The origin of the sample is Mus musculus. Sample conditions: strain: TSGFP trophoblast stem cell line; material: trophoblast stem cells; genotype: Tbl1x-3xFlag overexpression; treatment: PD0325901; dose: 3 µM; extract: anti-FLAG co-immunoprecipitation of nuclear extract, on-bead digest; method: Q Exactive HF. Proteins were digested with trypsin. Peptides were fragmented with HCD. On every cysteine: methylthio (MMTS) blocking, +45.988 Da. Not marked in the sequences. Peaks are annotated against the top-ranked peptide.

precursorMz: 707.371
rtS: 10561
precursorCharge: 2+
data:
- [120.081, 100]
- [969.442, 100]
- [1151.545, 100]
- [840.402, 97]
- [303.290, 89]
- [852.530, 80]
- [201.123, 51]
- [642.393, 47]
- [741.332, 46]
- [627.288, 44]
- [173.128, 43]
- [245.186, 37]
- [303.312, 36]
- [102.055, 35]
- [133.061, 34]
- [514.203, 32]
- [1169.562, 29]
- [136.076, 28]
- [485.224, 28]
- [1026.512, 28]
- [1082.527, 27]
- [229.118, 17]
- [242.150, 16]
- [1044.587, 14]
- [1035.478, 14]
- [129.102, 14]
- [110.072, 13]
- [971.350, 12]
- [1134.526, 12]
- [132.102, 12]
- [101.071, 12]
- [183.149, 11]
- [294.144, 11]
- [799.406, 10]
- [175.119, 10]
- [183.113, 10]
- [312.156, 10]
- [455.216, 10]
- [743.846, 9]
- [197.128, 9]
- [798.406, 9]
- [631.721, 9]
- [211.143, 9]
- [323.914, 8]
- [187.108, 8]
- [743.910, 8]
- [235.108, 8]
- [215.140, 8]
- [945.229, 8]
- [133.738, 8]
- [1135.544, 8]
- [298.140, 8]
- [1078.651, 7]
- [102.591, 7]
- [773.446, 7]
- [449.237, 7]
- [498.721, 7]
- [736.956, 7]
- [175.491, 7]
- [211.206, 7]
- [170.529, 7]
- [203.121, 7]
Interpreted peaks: y1 +L (132.10) | y2 +L (245.19) | b4 (514.20) | b5 +I (627.29) | b6 +N (741.33) | b7 +V (840.40) | b8 +E (969.44) | b8++ (485.22) | b9 +L (1082.53) | b10 +S (1169.56) | b10-H2O (1151.55) | a2 (235.11) | internal LS-CO (173.13) | internal LS-H2O (183.11) | internal LS (201.12) | internal VE (229.12) | immonium E (102.06) | immonium H (110.07) | immonium F (120.08)
Best candidate: DFNHINVELSLL
Match probability: 0.99
Modified residues: none
Elemental formula: C64H100N16O20
Intensity explained: 55%
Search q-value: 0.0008
Measured neutral mass: 1412.727 Da
Peptide ends: one end was not made by the enzyme
Order not shown by the fragments: D1-H4